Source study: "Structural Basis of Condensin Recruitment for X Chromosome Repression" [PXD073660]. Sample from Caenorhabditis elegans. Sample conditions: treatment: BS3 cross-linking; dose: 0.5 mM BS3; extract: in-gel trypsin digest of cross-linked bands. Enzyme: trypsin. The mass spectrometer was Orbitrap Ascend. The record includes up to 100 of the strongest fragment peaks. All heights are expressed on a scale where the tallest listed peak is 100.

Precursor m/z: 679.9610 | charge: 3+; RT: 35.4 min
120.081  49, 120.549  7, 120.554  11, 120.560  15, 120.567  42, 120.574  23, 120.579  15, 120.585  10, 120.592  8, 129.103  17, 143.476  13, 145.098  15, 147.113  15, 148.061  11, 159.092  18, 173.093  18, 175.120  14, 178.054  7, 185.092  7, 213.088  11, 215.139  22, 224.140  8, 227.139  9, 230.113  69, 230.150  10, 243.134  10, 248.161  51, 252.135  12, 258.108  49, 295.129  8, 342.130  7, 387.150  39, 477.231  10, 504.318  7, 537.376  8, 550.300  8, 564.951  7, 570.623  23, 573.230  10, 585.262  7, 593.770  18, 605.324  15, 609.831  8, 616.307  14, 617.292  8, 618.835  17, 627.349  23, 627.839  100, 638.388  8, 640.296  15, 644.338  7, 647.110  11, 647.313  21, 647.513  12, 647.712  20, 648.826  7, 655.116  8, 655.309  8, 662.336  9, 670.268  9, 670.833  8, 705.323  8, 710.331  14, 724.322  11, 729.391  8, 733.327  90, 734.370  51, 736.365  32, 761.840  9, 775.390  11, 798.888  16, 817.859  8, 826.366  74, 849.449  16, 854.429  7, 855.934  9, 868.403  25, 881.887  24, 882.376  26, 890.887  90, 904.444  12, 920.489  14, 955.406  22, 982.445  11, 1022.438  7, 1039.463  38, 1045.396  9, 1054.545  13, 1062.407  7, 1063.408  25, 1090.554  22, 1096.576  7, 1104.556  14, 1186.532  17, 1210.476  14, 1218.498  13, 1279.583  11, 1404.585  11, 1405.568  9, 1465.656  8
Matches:
1) [Carbamidomethyl]-AEEWGEDDEAIMKNDTK (confidence 70%)
2) AE[Carbamidomethyl]EWGEDDEAIMKNDTK (confidence 10%)
Positional isomers that this scan does not fully resolve.
Protein's organism: Caenorhabditis elegans
Assignments (first sequence):
* 890.887 = y15²⁺
* 733.327 = y13²⁺
* 826.366 = y14²⁺
* 230.113 = a2
* 248.161 = y2
* 258.108 = b2
* 387.150 = b3
* 736.365 = y6
* 882.376 = y15-NH3²⁺
* 881.887 = y15-H2O²⁺
* 955.406 = y16²⁺
* 159.092 = imm(W)
* 173.093 = y3-H2O²⁺
* 129.103 = y1-H2O
* 849.449 = y7
* 605.324 = y5
* 147.113 = y1
* 640.296 = y11²⁺
* 920.489 = y8
* 724.322 = y13-H2O²⁺
* 1279.583 = y11
* 573.230 = b4
* 230.150 = y2-H2O
* 477.231 = y4
* 817.859 = y14-NH3²⁺
* 1465.656 = y13